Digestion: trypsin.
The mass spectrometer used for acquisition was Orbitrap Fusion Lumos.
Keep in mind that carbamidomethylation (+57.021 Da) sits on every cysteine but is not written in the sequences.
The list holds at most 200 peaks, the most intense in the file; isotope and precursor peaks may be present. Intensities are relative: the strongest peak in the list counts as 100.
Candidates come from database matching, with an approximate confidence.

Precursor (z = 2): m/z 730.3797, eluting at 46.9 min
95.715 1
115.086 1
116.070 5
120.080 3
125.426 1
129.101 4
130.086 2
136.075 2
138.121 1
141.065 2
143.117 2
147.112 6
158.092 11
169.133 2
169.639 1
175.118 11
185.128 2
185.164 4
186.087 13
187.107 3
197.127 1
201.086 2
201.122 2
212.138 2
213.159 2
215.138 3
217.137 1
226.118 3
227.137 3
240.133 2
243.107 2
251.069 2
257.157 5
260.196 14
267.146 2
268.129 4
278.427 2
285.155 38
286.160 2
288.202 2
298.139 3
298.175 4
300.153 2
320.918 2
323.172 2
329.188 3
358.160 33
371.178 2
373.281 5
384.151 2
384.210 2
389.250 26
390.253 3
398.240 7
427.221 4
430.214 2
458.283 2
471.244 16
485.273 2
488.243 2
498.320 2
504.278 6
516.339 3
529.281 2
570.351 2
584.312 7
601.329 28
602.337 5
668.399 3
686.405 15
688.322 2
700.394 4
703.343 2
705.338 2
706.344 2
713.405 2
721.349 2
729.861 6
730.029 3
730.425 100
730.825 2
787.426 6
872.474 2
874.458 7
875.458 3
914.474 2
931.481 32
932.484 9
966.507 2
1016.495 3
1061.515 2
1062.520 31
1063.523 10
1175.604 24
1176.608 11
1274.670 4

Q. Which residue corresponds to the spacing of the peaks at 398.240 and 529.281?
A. Observed 131.041, residue mass 131.040, matched to methionine (M).

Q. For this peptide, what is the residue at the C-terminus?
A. R, arginine.

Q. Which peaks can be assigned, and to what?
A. 158.092 a2; 169.133 int VP-CO; 175.118 y1; 185.164 int VI-CO; 186.087 b2; 187.107 int SV; 197.127 int VP; 213.159 int VI; 215.138 int TL; 257.157 a3; 267.146 b3-H2O; 268.129 b3-NH3; 285.155 b3; 286.160 b3 iso1; 288.202 y2; 389.250 y3; 390.253 y3 iso1; 398.240 b4; 427.221 int PDTL; 504.278 y4; 529.281 b5; 601.329 y5; 602.337 y5 iso1; 700.394 y6; 787.426 y7; 874.458 y8; 875.458 y8 iso1; 931.481 y9; 932.484 y9 iso1; 1062.520 y10; 1063.523 y10 iso1; 1175.604 y11; 1176.608 y11 iso1; 1274.670 y12

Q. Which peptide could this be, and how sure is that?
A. NAVIMGSSVPDTLR
Match confidence: 0.99
Other contenders: n/a

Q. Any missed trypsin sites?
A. There are none.

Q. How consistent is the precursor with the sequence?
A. The theoretical m/z is 730.3823, which gives an error of -3.6 ppm.